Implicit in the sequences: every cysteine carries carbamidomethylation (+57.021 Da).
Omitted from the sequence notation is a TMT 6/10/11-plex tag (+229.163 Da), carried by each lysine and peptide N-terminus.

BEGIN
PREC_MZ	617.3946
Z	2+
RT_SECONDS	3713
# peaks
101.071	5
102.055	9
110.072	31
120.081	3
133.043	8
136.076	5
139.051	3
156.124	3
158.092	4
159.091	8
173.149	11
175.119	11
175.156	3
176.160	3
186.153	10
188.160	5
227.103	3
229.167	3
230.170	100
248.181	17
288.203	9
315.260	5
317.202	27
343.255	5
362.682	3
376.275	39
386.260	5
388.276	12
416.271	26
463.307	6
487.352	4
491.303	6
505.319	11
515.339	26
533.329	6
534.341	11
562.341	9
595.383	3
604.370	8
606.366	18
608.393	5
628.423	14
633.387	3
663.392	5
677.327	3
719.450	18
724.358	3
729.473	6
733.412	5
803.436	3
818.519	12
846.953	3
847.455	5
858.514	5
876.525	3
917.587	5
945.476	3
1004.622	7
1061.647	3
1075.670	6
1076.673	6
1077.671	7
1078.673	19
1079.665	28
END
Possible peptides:
- SVVLTEK [0.99]
Chemical formula: C50[13C]8H102N10[15N]2O16
Precursor mass error: +0.1 ppm
Matched intensity: 50%
Cleavages seen: 6 of 6
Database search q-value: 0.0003
Protein match: Complement C3 (C3, A0A8C0NYP3)
Location: 720-726
Precursor neutral mass: 1232.775 Da
Order not shown by the fragments: none
Assignments:
m/z 102.055: E immonium
m/z 230.170: whole tag
m/z 317.202: b1
m/z 376.275: y1
m/z 388.276: a2
m/z 416.271: b2
m/z 505.319: y2
m/z 515.339: b3
m/z 606.366: y3
m/z 608.393: prec-H2O^2
m/z 628.423: b4
m/z 719.450: y4
m/z 729.473: b5
m/z 818.519: y5
m/z 858.514: b6
m/z 917.587: y6

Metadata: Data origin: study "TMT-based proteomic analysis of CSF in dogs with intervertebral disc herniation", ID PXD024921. The sample was sourced from Canis lupus familiaris. Sample conditions: material: cerebrospinal fluid; multiplexed groups: intervertebral disc herniation and healthy control, with pooled internal standard. The protease used was trypsin. The data come from Q Exactive Plus.